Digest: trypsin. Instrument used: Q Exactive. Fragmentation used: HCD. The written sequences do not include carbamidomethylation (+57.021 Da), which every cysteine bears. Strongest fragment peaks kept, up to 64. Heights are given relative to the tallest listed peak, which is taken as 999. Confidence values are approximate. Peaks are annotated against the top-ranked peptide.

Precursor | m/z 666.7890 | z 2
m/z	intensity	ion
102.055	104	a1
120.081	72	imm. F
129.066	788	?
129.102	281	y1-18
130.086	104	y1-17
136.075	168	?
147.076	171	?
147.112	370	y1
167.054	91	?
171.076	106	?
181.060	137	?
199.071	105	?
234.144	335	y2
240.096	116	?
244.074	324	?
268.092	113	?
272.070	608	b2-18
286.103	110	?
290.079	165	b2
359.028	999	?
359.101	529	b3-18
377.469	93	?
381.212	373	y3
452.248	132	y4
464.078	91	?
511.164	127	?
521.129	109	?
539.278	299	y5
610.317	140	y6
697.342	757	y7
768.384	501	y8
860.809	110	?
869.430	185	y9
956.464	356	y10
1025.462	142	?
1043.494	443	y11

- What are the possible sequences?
  ECSSTASASAFSK
Certainty: 0.99
Alternatives: none found